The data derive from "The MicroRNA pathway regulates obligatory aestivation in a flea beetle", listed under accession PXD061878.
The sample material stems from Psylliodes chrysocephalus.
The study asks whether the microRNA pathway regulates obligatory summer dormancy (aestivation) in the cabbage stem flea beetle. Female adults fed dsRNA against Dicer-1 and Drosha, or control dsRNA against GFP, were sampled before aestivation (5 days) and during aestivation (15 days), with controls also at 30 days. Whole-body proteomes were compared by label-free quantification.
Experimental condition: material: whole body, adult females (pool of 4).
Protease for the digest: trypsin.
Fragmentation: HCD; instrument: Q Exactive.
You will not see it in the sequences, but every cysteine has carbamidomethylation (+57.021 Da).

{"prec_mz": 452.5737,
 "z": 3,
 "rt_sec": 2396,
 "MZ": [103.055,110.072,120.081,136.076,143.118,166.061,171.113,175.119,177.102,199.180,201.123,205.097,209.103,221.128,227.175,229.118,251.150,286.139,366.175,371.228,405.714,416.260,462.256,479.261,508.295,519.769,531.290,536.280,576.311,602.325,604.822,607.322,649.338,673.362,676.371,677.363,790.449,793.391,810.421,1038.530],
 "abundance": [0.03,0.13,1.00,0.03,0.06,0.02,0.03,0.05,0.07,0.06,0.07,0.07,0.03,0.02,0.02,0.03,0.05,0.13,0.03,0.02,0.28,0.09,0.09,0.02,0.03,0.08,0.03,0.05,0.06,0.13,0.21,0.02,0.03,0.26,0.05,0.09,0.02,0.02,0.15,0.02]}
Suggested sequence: FGIDIHAADIQR (99%)
Elemental formula: C60H94N18O18
Calculated mass: 1354.6993 Da
Mass error: -0.1 ppm
Cleavages seen: 10 of 11
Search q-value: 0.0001
Source protein: Peroxidase (PSYICH_LOCUS11006, A0A9P0GCZ4)
Protein positions: 436-447
Residues the ladder does not order: I10-Q11
Peak identities: 110.072 = H immonium | 120.081 = F immonium | 143.118 = internal-GI-CO | 171.113 = internal-GI | 175.119 = y1 | 177.102 = a2 | 201.123 = internal-ID-CO | 205.097 = b2 | 209.103 = internal-HA | 229.118 = internal-ID | 251.150 = internal-IH | 286.139 = internal-GID | 366.175 = internal-DIH | 405.714 = y7^2 | 416.260 = y3 | 462.256 = y8^2 | 479.261 = internal-IDIH | 519.769 = y9^2 | 531.290 = y4 | 576.311 = y10^2 | 602.325 = y5 | 604.822 = y11^2 | 673.362 = y6 | 793.391 = y7-NH3 | 810.421 = y7 | 1038.530 = y9